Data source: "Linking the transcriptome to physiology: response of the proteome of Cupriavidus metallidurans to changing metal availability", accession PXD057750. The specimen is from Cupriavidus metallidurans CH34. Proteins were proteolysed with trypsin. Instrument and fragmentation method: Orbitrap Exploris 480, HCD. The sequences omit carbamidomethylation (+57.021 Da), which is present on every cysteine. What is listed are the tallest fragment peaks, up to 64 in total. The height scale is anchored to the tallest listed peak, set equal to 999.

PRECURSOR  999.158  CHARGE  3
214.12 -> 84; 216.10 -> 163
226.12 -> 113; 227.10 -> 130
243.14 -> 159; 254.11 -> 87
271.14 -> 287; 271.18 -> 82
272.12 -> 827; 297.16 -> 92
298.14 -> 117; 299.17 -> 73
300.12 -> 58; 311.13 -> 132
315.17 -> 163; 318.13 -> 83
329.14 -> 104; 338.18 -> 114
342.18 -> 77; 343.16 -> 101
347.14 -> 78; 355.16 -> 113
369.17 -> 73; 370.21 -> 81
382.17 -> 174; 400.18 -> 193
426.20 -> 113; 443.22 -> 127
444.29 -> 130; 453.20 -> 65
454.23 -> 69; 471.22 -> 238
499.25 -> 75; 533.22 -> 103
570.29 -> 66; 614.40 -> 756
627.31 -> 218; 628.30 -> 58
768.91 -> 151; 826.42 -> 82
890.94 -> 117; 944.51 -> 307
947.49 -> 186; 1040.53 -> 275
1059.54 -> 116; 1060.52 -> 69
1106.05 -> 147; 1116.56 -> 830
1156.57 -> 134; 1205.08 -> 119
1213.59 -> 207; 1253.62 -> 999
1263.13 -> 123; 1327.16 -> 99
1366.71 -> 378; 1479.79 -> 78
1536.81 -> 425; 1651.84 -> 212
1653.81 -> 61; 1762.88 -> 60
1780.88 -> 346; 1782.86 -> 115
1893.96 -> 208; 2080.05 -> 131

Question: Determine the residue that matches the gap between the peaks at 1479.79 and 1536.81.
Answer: A difference of 57.02 is observed; it matches glycine (G), residue mass 57.02.

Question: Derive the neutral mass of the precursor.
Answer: Mass (neutral) 2994.452 Da, computed as (m/z − 1.00728) × 3.

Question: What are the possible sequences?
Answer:
#1 AEAAGAVNTMWIEDGLIHGDNTDGIGLVR | 99%

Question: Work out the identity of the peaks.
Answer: internal-VN at 214.12 | internal-NT at 216.10 | b3-H2O+ at 254.11 | internal-AAGA at 271.14 | b3+ at 272.12 | internal-AGAV at 299.17 | a4+ at 315.17 | internal-MW at 318.13 | internal-EAAG at 329.14 | internal-GAVN at 342.18 | b4+ at 343.16 | internal-NTM at 347.14 | b5-H2O+ at 382.17 | b5+ at 400.18 | a6+ at 443.22 | y4+ at 444.29 | b6-H2O+ at 453.20 | b6+ at 471.22 | internal-NTMW at 533.22 | b7+ at 570.29 | y6+ at 614.40 | y12++ at 627.31 | y15++ at 768.91 | y16++ at 826.42 | y17++ at 890.94 | y9+ at 944.51 | y18++ at 947.49 | y19++ at 1040.53 | y10+ at 1059.54 | y20++ at 1106.05 | y11+ at 1116.56 | y21++ at 1156.57 | y22-NH3++ at 1205.08 | y22++ at 1213.59 | y12+ at 1253.62 | y23++ at 1263.13 | y25++ at 1327.16 | y13+ at 1366.71 | y14+ at 1479.79 | y15+ at 1536.81 | y16+ at 1651.84 | y17-H2O+ at 1762.88 | y17+ at 1780.88 | y18+ at 1893.96 | y19+ at 2080.05

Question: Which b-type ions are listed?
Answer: b3, b4, b5, b6 and b7.

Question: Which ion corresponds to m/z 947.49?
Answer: The identity of the m/z 947.49 peak is y18++: the last 18 residues (IEDGLIHGDNTDGIGLVR), charge 2+.

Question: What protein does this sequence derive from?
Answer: Shikimate dehydrogenase (NADP(+)) (aroE, Q1LIV0), residues 96 to 124.

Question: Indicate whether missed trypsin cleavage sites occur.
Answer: Count: 0.